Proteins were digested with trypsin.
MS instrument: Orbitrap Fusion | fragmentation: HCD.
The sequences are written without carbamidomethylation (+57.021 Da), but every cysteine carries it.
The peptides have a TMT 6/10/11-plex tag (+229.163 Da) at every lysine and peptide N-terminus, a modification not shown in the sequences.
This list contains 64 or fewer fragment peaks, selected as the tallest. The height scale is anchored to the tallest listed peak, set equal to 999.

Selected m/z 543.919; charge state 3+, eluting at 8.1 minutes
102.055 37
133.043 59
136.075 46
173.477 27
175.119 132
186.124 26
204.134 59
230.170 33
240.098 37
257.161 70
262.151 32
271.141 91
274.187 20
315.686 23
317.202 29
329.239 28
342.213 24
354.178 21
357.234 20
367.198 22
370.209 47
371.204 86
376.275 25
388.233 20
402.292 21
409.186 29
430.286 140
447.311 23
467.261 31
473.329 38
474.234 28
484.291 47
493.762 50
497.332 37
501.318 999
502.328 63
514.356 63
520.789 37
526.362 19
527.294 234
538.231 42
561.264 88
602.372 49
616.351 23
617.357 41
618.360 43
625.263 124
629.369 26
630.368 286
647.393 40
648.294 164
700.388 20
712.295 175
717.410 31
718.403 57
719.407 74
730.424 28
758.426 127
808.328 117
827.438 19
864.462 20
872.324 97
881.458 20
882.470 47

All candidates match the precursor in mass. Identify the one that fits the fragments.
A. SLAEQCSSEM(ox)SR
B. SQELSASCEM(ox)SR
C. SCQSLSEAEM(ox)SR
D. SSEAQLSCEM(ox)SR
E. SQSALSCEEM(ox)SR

A. Matches (b and y ions) = 12 for A, 5 for B, 5 for C, 5 for D and 5 for E.

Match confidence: secure
Assigned peaks: 175.119 y1, 262.151 y2, 409.186 y3, 538.231 y4, 625.263 y5, 712.295 y6, 872.324 y7, 317.202 b1, 430.286 b2, 501.318 b3, 630.368 b4, 758.426 b5, 474.234 y4-CH4SO, 561.264 y5-CH4SO, 648.294 y6-CH4SO, 808.328 y7-CH4SO, 402.292 a2, 473.329 a3, 602.372 a4, 102.055 E immonium, 133.043 C(cam) immonium, 230.170 whole tag